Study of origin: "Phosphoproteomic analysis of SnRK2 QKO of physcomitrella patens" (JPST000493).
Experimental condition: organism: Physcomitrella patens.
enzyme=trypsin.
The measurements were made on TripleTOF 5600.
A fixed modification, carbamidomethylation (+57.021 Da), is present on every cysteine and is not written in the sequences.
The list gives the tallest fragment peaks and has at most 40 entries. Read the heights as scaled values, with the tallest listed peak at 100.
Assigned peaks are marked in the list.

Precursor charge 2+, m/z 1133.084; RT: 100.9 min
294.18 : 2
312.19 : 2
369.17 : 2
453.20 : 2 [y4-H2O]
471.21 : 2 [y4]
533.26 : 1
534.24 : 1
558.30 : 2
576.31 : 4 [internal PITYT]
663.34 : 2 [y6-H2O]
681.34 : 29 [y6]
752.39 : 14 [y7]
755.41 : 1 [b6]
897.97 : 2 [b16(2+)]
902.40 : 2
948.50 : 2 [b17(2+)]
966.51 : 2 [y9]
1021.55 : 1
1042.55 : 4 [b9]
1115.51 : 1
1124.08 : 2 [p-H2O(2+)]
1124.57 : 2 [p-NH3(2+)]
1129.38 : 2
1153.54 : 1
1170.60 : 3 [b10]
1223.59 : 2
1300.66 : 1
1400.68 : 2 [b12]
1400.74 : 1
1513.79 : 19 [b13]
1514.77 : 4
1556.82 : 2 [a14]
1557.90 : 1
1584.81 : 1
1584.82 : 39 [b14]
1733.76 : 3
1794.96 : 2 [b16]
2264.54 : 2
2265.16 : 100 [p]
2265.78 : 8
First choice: RVEEQLSSLQETLAPITYTS [90%]
Modified residues: none
Elemental formula: C98H161N25O36
Calculated monoisotopic mass: 2264.1536 Da
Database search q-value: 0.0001
Observed mass: 2264.153 Da
Residues whose order the peaks leave open: R1-L6, S7-L9, P15-I16, Y18-S20